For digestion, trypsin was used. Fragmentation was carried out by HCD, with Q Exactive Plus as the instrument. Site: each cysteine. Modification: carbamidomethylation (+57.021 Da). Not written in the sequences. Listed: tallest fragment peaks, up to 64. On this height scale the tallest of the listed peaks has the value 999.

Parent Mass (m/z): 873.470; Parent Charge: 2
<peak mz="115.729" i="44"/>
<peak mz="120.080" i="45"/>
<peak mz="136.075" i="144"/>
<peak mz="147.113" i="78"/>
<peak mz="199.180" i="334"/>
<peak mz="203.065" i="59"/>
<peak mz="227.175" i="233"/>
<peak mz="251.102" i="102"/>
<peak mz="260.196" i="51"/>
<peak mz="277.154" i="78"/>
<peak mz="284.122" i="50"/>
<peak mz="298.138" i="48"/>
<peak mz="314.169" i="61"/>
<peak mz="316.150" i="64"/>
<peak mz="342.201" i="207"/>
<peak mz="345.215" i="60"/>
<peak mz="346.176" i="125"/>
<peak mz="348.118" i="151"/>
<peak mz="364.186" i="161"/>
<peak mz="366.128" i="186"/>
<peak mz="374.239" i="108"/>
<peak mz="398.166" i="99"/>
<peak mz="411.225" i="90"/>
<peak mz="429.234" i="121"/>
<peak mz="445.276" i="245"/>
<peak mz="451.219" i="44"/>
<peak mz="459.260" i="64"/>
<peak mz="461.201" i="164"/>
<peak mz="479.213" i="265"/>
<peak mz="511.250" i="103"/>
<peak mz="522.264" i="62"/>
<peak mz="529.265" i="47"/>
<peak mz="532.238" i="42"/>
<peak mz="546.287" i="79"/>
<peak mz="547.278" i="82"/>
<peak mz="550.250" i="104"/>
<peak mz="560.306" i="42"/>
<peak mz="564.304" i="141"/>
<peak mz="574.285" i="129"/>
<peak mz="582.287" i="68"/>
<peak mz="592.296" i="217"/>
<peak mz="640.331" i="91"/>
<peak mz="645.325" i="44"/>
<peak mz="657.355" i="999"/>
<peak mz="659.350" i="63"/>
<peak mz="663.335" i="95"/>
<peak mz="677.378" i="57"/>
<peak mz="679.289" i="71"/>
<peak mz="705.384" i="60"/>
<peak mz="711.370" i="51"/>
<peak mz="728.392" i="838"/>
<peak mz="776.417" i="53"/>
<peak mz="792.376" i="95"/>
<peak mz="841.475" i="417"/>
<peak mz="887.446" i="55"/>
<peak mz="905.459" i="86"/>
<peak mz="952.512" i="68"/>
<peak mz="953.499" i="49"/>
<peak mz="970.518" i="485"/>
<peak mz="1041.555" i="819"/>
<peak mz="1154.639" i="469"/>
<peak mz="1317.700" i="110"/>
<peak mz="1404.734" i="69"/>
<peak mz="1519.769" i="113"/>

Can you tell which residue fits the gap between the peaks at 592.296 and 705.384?
Gap: 113.088 | Match: leucine or isoleucine (L/I) | Residue mass: 113.084

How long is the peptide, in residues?
Number of residues: 16.

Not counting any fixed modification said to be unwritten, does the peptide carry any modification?
No, there is none to report.

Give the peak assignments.
147.113 → y(1)+
260.196 → y(2)+
374.239 → y(3)+
445.276 → y(4)+
560.306 → y(5)+
657.355 → y(6)+
728.392 → y(7)+
841.475 → y(8)+
970.518 → y(9)+
1041.555 → y(10)+
1154.639 → y(11)+
1317.700 → y(12)+
659.350 → y(12)++
1404.734 → y(13)+
1519.769 → y(14)+
227.175 → b(2)+
342.201 → b(3)+
429.234 → b(4)+
592.296 → b(5)+
705.384 → b(6)+
776.417 → b(7)+
905.459 → b(8)+
640.331 → y(6)-NH3+
711.370 → y(7)-NH3+
952.512 → y(9)-H2O+
953.499 → y(9)-NH3+
411.225 → b(4)-H2O+
574.285 → b(5)-H2O+
887.446 → b(8)-H2O+
199.180 → a(2)+
564.304 → a(5)+
203.065 → internal-DS
251.102 → internal-SY
277.154 → internal-YL
284.122 → internal-APD
298.138 → internal-LDS-H2O
314.169 → internal-LAE
316.150 → internal-LDS
346.176 → internal-SYL-H2O
348.118 → internal-DSY-H2O
364.186 → internal-SYL
366.128 → internal-DSY
398.166 → internal-PDAN
479.213 → internal-LDSY
511.250 → internal-PDANL
136.075 → imm Y

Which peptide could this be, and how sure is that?
LLDSYLAEIAPDANLK
Conf.: very strong, 99%
Alternative assignments: none

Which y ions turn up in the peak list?
y1, y2, y3, y4, y5, y6, y7, y8, y9, y10, y11, y12, y13 and y14.

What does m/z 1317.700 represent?
m/z 1317.700 represents y(12)+, namely the last 12 residues (YLAEIAPDANLK), charge 1+.

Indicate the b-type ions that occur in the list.
b2, b3, b4, b5, b6, b7 and b8.